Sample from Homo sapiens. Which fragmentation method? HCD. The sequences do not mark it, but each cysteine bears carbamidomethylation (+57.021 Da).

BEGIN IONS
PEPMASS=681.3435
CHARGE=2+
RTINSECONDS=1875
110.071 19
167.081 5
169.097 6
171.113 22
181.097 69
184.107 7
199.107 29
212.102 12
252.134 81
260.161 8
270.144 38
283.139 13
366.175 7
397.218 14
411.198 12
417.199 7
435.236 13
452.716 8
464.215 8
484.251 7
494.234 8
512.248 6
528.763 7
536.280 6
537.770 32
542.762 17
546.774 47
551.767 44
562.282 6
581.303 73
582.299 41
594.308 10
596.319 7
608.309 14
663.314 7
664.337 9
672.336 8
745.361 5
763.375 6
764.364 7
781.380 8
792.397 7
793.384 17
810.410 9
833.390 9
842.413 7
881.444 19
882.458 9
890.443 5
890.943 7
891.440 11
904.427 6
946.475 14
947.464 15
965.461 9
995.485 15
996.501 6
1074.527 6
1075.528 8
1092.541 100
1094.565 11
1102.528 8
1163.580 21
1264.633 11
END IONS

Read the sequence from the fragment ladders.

Precursor: m/z 681.3435; charge: 2+; neutral mass: 1360.672 Da.

y ladder (C-terminus first), start = water + proton (19.018):
y 260.161: +241.143 = tentatively L/I + Q, order unknown
y 397.218: +137.057 = H
y 484.251: +87.033 = S
y 581.303: +97.052 = P
y 810.410: +229.107 = tentatively Q + T, order unknown
y 881.444: +71.034 = A
y 995.485: +114.041 = N
y 1092.541: +97.056 = P
y 1163.580: +71.039 = A
y 1264.633: +101.053 = T
MH+ exceeds the last y ion by 97.05, corresponding to P

b ions: N-terminus first, starting mass one proton (1.007):
b2 199.107: +198.100 = tentatively P + T, order unknown
b3 270.144: +71.037 = A
b 781.380: +511.236 = a gap of unknown composition
b 965.461: +184.081 = tentatively P + S, order unknown
b 1102.528: +137.067 = H
From: last b ion; to: whole peptide (MH+ - H2O); difference: 241.14 = tentatively L/I + Q, order unknown

Sequence with mass gaps: PTAPNA(229.107 Da)PSH(241.143 Da).

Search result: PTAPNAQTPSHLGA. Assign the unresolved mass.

229.107: QT, 229.106 by calculation
241.143: LGA, 241.143 by calculation
Peptide mass: 1360.674 Da (calculated).

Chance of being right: 99%
What each peak is: y3 (260.161), y4 (397.218), y5 (484.251), y6 (581.303), y8 (810.410), y9 (881.444), y10 (995.485), y11 (1092.541), y11^2+ (546.774), y12 (1163.580), y12^2+ (582.299), y13 (1264.633), b2 (199.107), b3 (270.144), b8 (781.380), b10 (965.461), b11 (1102.528), b11^2+ (551.767), b12^2+ (608.309), y7-18 (664.337), y8-18 (792.397), y8-17 (793.384), y11-18 (1074.527), y11-18^2+ (537.770), b2-18 (181.097), b3-18 (252.134), b5-17 (464.215), b7-17 (663.314), b8-18 (763.375), b10-18 (947.464), b11-18^2+ (542.762), a2 (171.113), parent-18^2+ (672.336), int AP (169.097), int PN-28 (184.107), int PN (212.102), int APN (283.139), int PNAQ (411.198), int PSHL (435.236), int PNAQT (512.248), immonium H (110.071)